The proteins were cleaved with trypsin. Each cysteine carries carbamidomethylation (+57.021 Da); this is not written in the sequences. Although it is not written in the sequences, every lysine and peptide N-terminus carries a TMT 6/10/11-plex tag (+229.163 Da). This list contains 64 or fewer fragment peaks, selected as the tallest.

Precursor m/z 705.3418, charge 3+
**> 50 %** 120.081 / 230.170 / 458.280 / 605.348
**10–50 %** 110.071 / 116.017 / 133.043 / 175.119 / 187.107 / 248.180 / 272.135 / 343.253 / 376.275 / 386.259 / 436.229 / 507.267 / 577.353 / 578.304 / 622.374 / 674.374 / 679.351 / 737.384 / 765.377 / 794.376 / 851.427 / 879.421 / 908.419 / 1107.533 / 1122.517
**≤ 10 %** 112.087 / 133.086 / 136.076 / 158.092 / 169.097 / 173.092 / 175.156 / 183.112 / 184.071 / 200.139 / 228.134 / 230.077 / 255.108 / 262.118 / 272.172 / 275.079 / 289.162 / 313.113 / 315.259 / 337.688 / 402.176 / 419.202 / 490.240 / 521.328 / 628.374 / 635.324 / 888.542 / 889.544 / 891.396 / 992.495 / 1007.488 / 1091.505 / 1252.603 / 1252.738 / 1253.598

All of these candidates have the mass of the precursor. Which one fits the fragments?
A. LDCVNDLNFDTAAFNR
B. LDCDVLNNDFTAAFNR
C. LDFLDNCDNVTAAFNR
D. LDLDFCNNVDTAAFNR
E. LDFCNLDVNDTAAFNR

Select E (LDFCNLDVNDTAAFNR). In terms of matched b and y ions, the counts are 9 for A, 8 for B, 11 for C, 11 for D and 16 for E.

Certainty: 99%
Peak assignments:
112.087  immonium R-NH3
120.081  immonium F
133.043  immonium C(cam)
158.092  y1-NH3
173.092  internal-TA
175.119  y1
200.139  internal-NL-CO
228.134  internal-NL
230.077  internal-ND
230.170  whole tag
262.118  internal-FN
272.135  y2-NH3
275.079  internal-CN
289.162  y2
315.259  a1
343.253  b1
419.202  y3-NH3
436.229  y3
458.280  b2
490.240  y4-NH3
507.267  y4
577.353  a3
578.304  y5
605.348  b3
679.351  y6
737.384  a4
765.377  b4
794.376  y7
851.427  a5
879.421  b5
891.396  y8-NH3
908.419  y8
1007.488  y9
1107.533  b7
1122.517  y10